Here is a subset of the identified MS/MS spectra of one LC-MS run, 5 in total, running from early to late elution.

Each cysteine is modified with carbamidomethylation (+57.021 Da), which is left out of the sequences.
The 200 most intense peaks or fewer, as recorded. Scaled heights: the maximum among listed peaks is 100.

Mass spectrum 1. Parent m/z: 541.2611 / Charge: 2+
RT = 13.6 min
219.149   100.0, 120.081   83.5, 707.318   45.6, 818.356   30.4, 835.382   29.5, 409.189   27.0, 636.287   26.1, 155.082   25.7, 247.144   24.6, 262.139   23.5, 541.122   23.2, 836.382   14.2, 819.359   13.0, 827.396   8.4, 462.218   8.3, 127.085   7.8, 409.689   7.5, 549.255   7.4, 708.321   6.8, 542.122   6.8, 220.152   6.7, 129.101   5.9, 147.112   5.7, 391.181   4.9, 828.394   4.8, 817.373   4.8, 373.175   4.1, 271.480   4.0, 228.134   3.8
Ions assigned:
219.15 → a2
120.08 → Imm-F
707.32 → y7
818.36 → y8-17
835.38 → y8
409.19 → y8-18^2
636.29 → y6
247.14 → b2
262.14 → y2
836.38 → y8 M+1
819.36 → y8-17 M+1
462.22 → y4
409.69 → y8-18^2 M+1
549.26 → y5
708.32 → y7 M+1
220.15 → a2 M+1
129.10 → y1-18
147.11 → y1
391.18 → y3
817.37 → y8-18
373.18 → y3-18
228.13 → internal VQ
Leading candidate: FVQASSAEDK
Reliability: firm
Alternative assignments: none close

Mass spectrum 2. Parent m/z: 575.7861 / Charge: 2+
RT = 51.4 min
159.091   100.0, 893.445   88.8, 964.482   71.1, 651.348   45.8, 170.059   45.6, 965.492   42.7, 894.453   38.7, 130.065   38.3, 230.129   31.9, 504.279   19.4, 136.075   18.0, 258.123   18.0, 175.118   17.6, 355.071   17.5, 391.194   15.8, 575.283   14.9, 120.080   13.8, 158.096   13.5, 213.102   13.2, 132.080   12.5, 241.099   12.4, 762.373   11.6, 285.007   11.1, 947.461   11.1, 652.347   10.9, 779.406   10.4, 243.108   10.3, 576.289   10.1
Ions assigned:
159.09 → Imm-W
893.45 → y7
964.48 → y8
651.35 → y5
965.49 → y8 M+1
894.45 → y7 M+1
230.13 → a2
504.28 → y4
258.12 → b2
175.12 → y1
391.19 → y3
120.08 → Imm-F
762.37 → y6-17
947.46 → y8-17
652.35 → y5 M+1
779.41 → y6
243.11 → internal NQ
Leading candidate: WANQFLSER
Reliability: firm
Alternative assignments: none close

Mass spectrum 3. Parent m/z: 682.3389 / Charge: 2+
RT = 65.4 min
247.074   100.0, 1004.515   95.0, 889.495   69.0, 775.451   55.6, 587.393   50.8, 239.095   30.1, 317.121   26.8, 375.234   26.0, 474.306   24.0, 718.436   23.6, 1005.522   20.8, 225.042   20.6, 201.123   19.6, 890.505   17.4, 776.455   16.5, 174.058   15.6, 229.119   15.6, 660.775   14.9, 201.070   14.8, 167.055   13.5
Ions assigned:
247.07 → b2
1004.52 → y9
889.50 → y8
775.45 → y7
587.39 → y5
375.23 → y3
474.31 → y4
718.44 → y6
1005.52 → y9 M+1
201.12 → internal LS
890.51 → y8 M+1
776.46 → y7 M+1
229.12 → internal DI
Leading candidate: MDIDNGMIVLSR
Reliability: firm
Alternative assignments: none close

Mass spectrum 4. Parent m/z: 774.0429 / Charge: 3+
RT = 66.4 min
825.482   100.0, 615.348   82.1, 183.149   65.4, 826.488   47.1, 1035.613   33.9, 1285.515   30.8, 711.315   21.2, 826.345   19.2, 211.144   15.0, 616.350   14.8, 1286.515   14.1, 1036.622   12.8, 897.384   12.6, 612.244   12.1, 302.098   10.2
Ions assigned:
825.48 → y8
615.35 → y6
183.15 → internal PI-28
826.49 → y8 M+1
1035.61 → y10
1285.52 → b12
711.32 → b6
826.35 → b7
211.14 → internal PI
616.35 → y6 M+1
1286.52 → b12 M+1
1036.62 → y10 M+1
897.38 → b8
612.24 → b5
302.10 → internal DAD
Leading candidate: HMLDDVDADSDAPIPLPNVTGK
Reliability: good
Alternative assignments: none close

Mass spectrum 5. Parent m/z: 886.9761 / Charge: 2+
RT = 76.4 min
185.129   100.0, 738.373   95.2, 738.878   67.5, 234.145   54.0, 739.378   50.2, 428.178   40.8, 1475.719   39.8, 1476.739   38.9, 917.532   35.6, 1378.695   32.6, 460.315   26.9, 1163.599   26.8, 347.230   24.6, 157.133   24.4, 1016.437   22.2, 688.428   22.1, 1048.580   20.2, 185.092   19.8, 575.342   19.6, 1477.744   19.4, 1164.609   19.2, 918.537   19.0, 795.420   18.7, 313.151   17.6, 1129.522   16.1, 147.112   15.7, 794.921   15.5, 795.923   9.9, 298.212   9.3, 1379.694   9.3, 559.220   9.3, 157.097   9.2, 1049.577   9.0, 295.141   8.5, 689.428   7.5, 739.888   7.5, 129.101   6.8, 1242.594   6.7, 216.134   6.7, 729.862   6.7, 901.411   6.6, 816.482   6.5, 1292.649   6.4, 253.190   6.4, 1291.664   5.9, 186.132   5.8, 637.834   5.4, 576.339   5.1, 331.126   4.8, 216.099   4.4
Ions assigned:
185.13 → b2
738.37 → y13^2
738.88 → y13^2 M+1
234.15 → y2
739.38 → y13^2 M+2
428.18 → internal PSQD
1475.72 → y13
917.53 → y8
1378.70 → y12
460.32 → y4
1163.60 → y10
347.23 → y3
157.13 → a2
688.43 → y6
1048.58 → y9
185.09 → internal PS
575.34 → y5
1164.61 → y10 M+1
918.54 → y8 M+1
795.42 → y14^2 M+1
313.15 → internal PSQ
147.11 → y1
794.92 → y14^2
795.92 → y14^2 M+2
298.21 → b3
1379.69 → y12 M+1
559.22 → internal PSQDM
157.10 → internal PS-28
1049.58 → y9 M+1
295.14 → internal PSQ-18
689.43 → y6 M+1
129.10 → y1-18
216.13 → y2-18
729.86 → y13-17^2
816.48 → y7
1291.66 → y11
186.13 → b2 M+1
331.13 → internal SQD
216.10 → internal SQ
Leading candidate: LALPSQDMTQLDLLSK
Reliability: firm
Alternative assignments: none close

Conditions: Virions purified by sucrose gradient, lysed in 0.5% SDS at 65°C, TCA precipitated, reduced with DTT, alkylated with iodoacetamide, trypsin digested; nanoLC-MS/MS on EASY-nLC 1200 with Q Exactive Plus, Mascot search. Experimental condition: organism: Medusavirus; material: purified virus particles; extract: whole virion proteins, tryptic digest; genome: AP018495. Peptides were produced with trypsin as the protease. Instrument | Q Exactive Plus.